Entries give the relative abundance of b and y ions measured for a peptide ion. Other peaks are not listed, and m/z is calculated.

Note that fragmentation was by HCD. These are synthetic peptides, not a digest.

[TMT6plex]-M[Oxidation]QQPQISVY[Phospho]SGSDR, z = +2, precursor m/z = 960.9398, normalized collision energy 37
peak 175.119 100 y1
peak 290.146 9 y2
peak 377.206 22 b1
peak 434.199 16 y4
peak 505.264 18 b2
peak 521.231 20 y5
peak 633.323 36 b3
peak 644.782 3 y11++
peak 764.261 14 y6
peak 858.434 12 b5
peak 863.329 12 y7
peak 950.362 44 y8
peak 971.518 6 b6
peak 1058.550 4 b7
peak 1063.446 14 y9
peak 1288.557 65 y11

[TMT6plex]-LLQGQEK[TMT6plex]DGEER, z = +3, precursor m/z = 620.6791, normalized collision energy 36
peak 175.119 67 y1
peak 304.162 78 y2
peak 343.254 43 b1
peak 456.338 31 b2
peak 481.759 17 y6++
peak 490.226 99 y4
peak 546.280 4 y7++
peak 584.397 24 b3
peak 605.253 6 y5
peak 628.392 15 b7++
peak 638.820 14 y9++
peak 641.418 11 b4
peak 685.906 100 b8++
peak 702.849 12 y10++
peak 714.417 15 b9++
peak 759.391 41 y11++
peak 769.477 10 b5
peak 778.938 71 b10++
peak 843.459 53 b11++
peak 898.520 10 b6
peak 962.510 3 y6
peak 1276.633 6 y9
peak 1404.692 3 y10

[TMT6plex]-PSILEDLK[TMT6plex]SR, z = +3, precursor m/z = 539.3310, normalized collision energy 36
peak 175.119 18 y1
peak 262.151 3 y2
peak 310.208 2 y3++
peak 366.750 100 y4++
peak 414.255 10 b2
peak 424.264 24 y5++
peak 488.785 2 y6++
peak 527.339 26 b3
peak 545.327 4 y7++
peak 601.869 3 y8++
peak 619.409 2 y3
peak 640.423 14 b4
peak 645.385 6 y9++
peak 677.921 11 b8++
peak 721.437 18 b9++
peak 769.466 12 b5
peak 847.520 4 y5
peak 884.493 44 b6
peak 976.562 6 y6
peak 997.577 2 b7
peak 1089.646 7 y7
peak 1202.731 2 y8
peak 1289.763 4 y9

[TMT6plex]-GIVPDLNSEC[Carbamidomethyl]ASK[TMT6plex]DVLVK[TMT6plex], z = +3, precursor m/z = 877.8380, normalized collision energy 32
peak 287.192 9 b1
peak 376.276 55 y1
peak 400.276 55 b2
peak 475.344 18 y2
peak 499.344 100 b3
peak 580.394 9 y6++
peak 588.428 18 y3
peak 623.910 9 y7++
peak 659.429 9 y8++
peak 687.497 27 y4
peak 711.424 36 b5
peak 739.444 27 y9++
peak 802.524 18 y5
peak 847.482 18 y11++
peak 915.495 9 b13++
peak 961.045 36 y13++
peak 973.009 36 b14++
peak 1022.543 18 b15++
peak 1067.085 73 y15++
peak 1079.085 18 b16++
peak 1116.619 18 y16++
peak 1128.619 18 b17++

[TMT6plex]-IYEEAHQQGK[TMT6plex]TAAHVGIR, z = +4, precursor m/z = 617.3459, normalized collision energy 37
peak 175.119 50 y1
peak 288.203 3 y2
peak 291.180 4 y5++
peak 343.254 24 b1
peak 345.224 9 y3
peak 444.293 11 y4
peak 486.753 20 b6++
peak 498.962 3 y12+++
peak 506.318 12 b2
peak 544.648 20 y13+++
peak 548.303 5 b10+++
peak 550.782 24 b7++
peak 568.327 16 y14+++
peak 581.352 13 y5
peak 581.986 7 b11+++
peak 591.369 8 y9++
peak 605.665 8 b12+++
peak 611.341 12 y15+++
peak 619.880 53 y10++
peak 629.344 16 b13+++
peak 635.360 36 b3
peak 652.389 17 y6
peak 654.355 5 y16+++
peak 675.030 7 b14+++
peak 683.909 75 y11++
peak 708.710 8 y17+++
peak 723.426 12 y7
peak 727.060 9 b16+++
peak 747.939 75 y12++
peak 764.403 88 b4
peak 764.755 8 b17+++
peak 816.468 14 y13++
peak 824.474 16 y8
peak 835.440 100 b5
peak 851.987 4 y14++
peak 872.475 5 b11++
peak 916.508 5 y15++
peak 943.512 7 b13++
peak 972.499 14 b6
peak 1062.561 5 y17++

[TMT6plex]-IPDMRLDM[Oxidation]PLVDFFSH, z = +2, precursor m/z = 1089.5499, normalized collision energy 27
peak 156.077 49 y1
peak 243.109 32 y2
peak 343.254 100 b1
peak 390.177 13 y3
peak 537.246 32 y4
peak 555.334 85 b3
peak 652.273 19 y5
peak 821.431 49 b12++
peak 894.965 24 b13++
peak 918.426 35 y15++
peak 961.478 16 y8
peak 968.499 27 b14++
peak 1012.015 34 b15++
peak 1070.587 39 b7
peak 1108.513 32 y9
peak 1217.622 13 b8
peak 1526.827 14 b11
peak 1623.766 18 y13
peak 1835.845 17 y15

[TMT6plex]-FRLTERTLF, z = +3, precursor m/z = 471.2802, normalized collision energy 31
peak 166.086 100 y1
peak 267.173 40 b2++
peak 279.170 9 y2
peak 323.716 4 b3++
peak 374.239 9 b4++
peak 377.239 17 b1
peak 438.761 19 b5++
peak 516.811 6 b6++
peak 518.301 11 y8++
peak 536.319 26 y4
peak 665.362 34 y5
peak 766.409 53 y6
peak 879.493 40 y7

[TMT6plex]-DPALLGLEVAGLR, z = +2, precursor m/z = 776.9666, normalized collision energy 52
peak 175.119 55 y1
peak 288.203 5 y2
peak 345.197 100 b1
peak 416.262 8 y4
peak 442.250 19 b2
peak 513.287 40 b3
peak 515.330 13 y5
peak 626.371 30 b4
peak 644.373 2 y6
peak 739.455 7 b5
peak 796.477 17 b6
peak 814.478 3 y8
peak 909.561 1 b7
peak 927.562 1 y9
peak 1038.603 1 b8
peak 1208.736 4 y12

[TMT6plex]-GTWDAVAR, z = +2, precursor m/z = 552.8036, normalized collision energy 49
peak 175.119 100 y1
peak 246.156 13 y2
peak 287.192 17 b1
peak 345.224 6 y3
peak 388.239 23 b2
peak 416.262 67 y4
peak 531.289 6 y5
peak 574.319 9 b3
peak 689.346 98 b4
peak 717.368 3 y6
peak 760.383 20 b5
peak 818.416 1 y7
peak 859.451 2 b6

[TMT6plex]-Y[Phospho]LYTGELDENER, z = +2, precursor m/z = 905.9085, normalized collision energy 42
peak 175.119 83 y1
peak 304.162 14 y2
peak 418.204 39 y3
peak 473.200 100 b1
peak 547.247 99 y4
peak 586.284 45 b2
peak 662.274 12 y5
peak 749.347 33 b3
peak 775.358 19 y6
peak 850.395 11 b4
peak 904.401 5 y7
peak 907.416 14 b5
peak 961.422 17 y8
peak 1036.459 24 b6
peak 1062.470 14 y9
peak 1149.543 3 b7
peak 1225.533 11 y10
peak 1264.570 7 b8
peak 1338.617 8 y11
peak 1636.698 2 b11

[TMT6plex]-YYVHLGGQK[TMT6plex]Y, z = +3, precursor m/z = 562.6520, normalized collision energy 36
peak 393.234 8 b1
peak 396.716 26 b4++
peak 453.258 2 b5++
peak 481.768 3 b6++
peak 510.279 2 b7++
peak 516.295 2 y7++
peak 539.339 12 y2
peak 556.297 40 b2
peak 574.309 2 b8++
peak 655.365 100 b3
peak 667.398 4 y3
peak 724.419 13 y4
peak 781.441 64 y5
peak 792.424 14 b4
peak 894.525 21 y6
peak 905.508 1 b5
peak 1031.583 2 y7

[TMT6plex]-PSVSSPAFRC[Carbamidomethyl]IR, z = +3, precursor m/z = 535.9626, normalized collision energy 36
peak 175.119 100 y1
peak 414.255 30 b2
peak 448.234 20 y3
peak 460.250 20 y7++
peak 513.323 40 b3
peak 579.827 10 b9++
peak 596.816 10 y10++
peak 600.355 40 b4
peak 640.332 20 y11++
peak 659.842 20 b10++
peak 687.387 60 b5
peak 716.384 40 b11++
peak 855.477 10 b7

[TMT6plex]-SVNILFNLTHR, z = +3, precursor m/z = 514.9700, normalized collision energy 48
peak 175.119 21 y1
peak 312.178 5 y2
peak 317.202 18 b1
peak 413.226 7 y3
peak 416.271 30 b2
peak 526.310 6 y4
peak 530.314 100 b3
peak 640.353 8 y5
peak 643.398 21 b4
peak 756.482 4 b5
peak 787.421 10 y6
peak 900.505 2 y7